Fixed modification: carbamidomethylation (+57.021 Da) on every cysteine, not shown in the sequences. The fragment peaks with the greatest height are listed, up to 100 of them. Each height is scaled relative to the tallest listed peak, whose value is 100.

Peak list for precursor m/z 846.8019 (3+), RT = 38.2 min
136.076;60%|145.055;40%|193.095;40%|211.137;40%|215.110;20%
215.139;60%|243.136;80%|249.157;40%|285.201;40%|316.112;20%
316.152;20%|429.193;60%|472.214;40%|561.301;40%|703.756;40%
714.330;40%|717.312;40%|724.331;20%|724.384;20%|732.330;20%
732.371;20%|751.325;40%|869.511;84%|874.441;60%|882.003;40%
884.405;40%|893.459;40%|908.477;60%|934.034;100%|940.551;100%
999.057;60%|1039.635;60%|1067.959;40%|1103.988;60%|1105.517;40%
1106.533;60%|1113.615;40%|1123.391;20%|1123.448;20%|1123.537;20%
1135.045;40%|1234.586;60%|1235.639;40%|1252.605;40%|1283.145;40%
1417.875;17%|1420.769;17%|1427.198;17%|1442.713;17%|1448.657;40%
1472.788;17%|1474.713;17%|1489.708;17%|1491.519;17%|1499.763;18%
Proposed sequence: ELATQESGSLLRDVVAPLVNVATR - 60%
Neutral mass: 2537.384 Da
Fragment ions: a2 = 215.14; b2 = 243.14; y8 = 869.51; y17-NH3++ = 882.00; y18++ = 934.03; y9 = 940.55; y10 = 1039.64; b14 = 1499.76

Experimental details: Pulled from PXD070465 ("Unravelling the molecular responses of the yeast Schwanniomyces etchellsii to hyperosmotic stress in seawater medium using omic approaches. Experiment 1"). Sample details: organism: Schwanniomyces etchellsii; strain: CECT 11406; material: yeast cells. The peptides result from digestion with trypsin. Which instrument? TripleTOF 6600+.